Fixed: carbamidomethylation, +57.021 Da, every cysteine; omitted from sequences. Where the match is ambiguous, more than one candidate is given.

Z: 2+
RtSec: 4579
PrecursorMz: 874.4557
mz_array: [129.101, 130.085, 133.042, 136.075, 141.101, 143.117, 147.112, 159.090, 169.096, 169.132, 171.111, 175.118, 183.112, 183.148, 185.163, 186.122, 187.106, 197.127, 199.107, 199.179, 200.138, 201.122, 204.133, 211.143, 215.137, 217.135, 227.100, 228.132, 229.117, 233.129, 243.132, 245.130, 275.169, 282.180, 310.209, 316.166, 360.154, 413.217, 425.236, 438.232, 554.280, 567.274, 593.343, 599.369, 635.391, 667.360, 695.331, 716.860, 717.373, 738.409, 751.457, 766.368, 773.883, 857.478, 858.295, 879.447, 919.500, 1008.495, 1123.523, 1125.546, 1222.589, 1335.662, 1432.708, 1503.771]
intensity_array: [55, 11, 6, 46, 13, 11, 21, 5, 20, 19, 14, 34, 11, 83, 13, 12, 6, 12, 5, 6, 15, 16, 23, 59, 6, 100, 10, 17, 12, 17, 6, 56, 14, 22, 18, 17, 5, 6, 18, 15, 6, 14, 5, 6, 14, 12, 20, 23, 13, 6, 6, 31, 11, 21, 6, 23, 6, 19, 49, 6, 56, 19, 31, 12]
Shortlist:
#1 MIAPIVDELAQEYAGK [fairly high, 90%]
Mods: none
Chemical formula: C78H126N18O25S
Intensity explained: 74%
Bonds covered: 14 of 15
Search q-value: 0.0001
Order not shown by the fragments: M1-I2
Assignments: 217.135 = a2; 183.148 = internal PI-CO; 211.143 = internal PI; 245.130 = b2; 1222.589 = y11; 129.101 = y1-H2O; 1123.523 = y10; 136.075 = Y immonium; 766.368 = y7; 1432.708 = y13; 204.133 = y2; 716.860 = y13 2+; 879.447 = y8; 282.180 = internal IAP; 147.112 = y1; 169.096 = internal AP; 695.331 = y6; 1008.495 = y9; 1335.662 = y12; 310.209 = internal PIV; 425.236 = internal PIVD; 316.166 = b3; 438.232 = y4; 567.274 = y5; 275.169 = y3; 141.101 = internal AP-CO; 1503.771 = y14; 667.360 = internal PIVDEL; 186.122 = y2-H2O; 130.085 = y1-NH3; 413.217 = b4; 215.137 = internal EL-CO; 554.280 = internal PIVDE; 187.106 = y2-NH3; 243.132 = internal EL

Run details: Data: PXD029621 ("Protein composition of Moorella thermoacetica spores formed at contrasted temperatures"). Sample source (organism): Moorella thermoacetica ATCC 39073. Experimental condition: strain: ATCC 39073; material: spores; treatment: sporulation at 55 °C; medium: meat liver agar; extract: total spore protein extract. Cleavage enzyme: trypsin. Instrument: Exactive Plus; fragmentation: HCD.